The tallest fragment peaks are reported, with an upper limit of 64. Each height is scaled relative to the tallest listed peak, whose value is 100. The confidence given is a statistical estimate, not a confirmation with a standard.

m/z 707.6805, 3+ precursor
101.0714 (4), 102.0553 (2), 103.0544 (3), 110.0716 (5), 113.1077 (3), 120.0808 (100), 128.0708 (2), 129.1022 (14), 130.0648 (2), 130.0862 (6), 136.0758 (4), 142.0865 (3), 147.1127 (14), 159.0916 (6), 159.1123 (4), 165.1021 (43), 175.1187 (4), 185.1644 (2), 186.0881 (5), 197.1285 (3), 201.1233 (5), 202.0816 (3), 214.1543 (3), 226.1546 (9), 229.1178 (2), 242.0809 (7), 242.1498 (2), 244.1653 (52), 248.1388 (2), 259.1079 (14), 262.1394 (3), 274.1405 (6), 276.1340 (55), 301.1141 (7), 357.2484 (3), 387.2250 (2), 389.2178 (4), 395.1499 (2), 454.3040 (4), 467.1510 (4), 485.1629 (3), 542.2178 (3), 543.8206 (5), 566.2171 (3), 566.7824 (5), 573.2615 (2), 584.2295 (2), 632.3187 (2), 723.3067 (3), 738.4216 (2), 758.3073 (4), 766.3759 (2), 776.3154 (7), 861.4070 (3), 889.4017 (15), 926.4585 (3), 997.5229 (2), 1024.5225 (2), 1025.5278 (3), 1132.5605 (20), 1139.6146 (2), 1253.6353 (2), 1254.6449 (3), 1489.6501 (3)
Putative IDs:
1) FQISNN[Deamidated]GQVPC[Carbamidomethyl]HFSFIPK | 70%
2) FQISNNGQ[Deamidated]VPC[Carbamidomethyl]HFSFIPK | 10%
3) other | 20%
The doubt is over which residue is modified.
Source protein: Inositol polyphosphate 5-phosphatase OCRL (OCRL, Q01968)
Species: Homo sapiens
Observed mass: 2120.020 Da
Fragment annotation (top candidate): {"120.0808": "imm(F)", "276.1340": "b2", "244.1653": "y2", "1132.5605": "y9", "147.1127": "y1", "259.1079": "b2-NH3", "129.1022": "y1-H2O", "226.1546": "y2-H2O", "776.3154": "internal-PC[Carbamidomethyl]HFSF", "301.1141": "internal-N[Deamidated]GQ", "130.0862": "y1-NH3", "566.7824": "y9 2+", "201.1233": "internal-IS", "186.0881": "internal-GQ", "110.0716": "imm(H)", "389.2178": "b3", "101.0714": "imm(Q)", "202.0816": "internal-SN", "197.1285": "internal-VP", "214.1543": "internal-QI-CO", "542.2178": "internal-PC[Carbamidomethyl]HF", "357.2484": "y3", "395.1499": "internal-PC[Carbamidomethyl]H", "248.1388": "a2", "738.4216": "y6", "573.2615": "b5-NH3", "242.1498": "internal-QI", "766.3759": "y13 2+"}

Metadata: The sample material stems from Homo sapiens. The sample: run type: fraction series; strain: MHCC97H; material: cells; health: hepatocellular carcinoma; method: Q Exactive, data-dependent LC-MS/MS. Frag. method: HCD.